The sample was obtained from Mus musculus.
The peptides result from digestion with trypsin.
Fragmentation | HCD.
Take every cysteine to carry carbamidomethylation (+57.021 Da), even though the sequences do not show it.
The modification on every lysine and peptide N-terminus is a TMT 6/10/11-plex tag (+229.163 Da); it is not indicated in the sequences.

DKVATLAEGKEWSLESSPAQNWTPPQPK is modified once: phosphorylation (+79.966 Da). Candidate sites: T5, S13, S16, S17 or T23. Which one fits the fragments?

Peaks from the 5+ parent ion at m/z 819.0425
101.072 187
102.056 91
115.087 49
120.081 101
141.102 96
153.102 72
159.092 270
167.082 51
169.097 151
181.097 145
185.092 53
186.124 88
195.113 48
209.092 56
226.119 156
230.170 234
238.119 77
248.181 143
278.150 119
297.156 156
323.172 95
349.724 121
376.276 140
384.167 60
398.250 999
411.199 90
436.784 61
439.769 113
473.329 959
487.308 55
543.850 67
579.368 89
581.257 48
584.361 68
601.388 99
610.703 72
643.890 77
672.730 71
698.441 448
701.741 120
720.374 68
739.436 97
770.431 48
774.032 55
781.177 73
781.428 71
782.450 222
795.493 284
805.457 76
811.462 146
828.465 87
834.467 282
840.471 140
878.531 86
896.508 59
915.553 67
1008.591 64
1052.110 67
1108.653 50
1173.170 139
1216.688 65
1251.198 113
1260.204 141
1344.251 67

Localization to T23 is in line with b17+++ at 840.471, b17++ at 1260.204 and b19++ at 1344.251; localization to S17 is not. b16+++ at 811.462, b17+++ at 840.471 and b17++ at 1260.204 can be explained by T23 but not by S16. T23 fits b15+++ at 782.450, b16+++ at 811.462 and b17++ at 1260.204; the alternative, S13, fails to. The answer is T23, corresponding to DKVATLAEGKEWSLESSPAQNWT[Phospho]PPQPK.

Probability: 0.98
What each peak is: 376.276 [y1], 473.329 [y2], 601.388 [y3], 698.441 [y4], 349.724 [y4++], 795.493 [y5], 398.250 [y5++], 436.784 [b4++], 487.308 [b5++], 543.850 [b6++], 579.368 [b7++], 643.890 [b8++], 915.553 [b11++], 610.703 [b11+++], 1008.591 [b12++], 672.730 [b12+++], 1052.110 [b13++], 701.741 [b13+++], 1108.653 [b14++], 739.436 [b14+++], 1173.170 [b15++], 782.450 [b15+++], 1216.688 [b16++], 811.462 [b16+++], 1260.204 [b17++], 840.471 [b17+++], 1344.251 [b19++], 896.508 [b19+++], 584.361 [y3-NH3], 878.531 [y6-H3PO4], 439.769 [y6-H3PO4++], 781.428 [y12-H3PO4++], 1251.198 [b17-H2O++], 141.102 [PA-CO internal], 167.082 [SP-H2O internal], 169.097 [PA internal], 185.092 [SP internal], 195.113 [PP internal], 226.119 [PQ internal], 297.156 [PAQ internal], 323.172 [PPQ internal], 411.199 [PAQN internal], 101.072 [Q immonium], 102.056 [E immonium], 159.092 [W immonium], 230.170 [whole tag]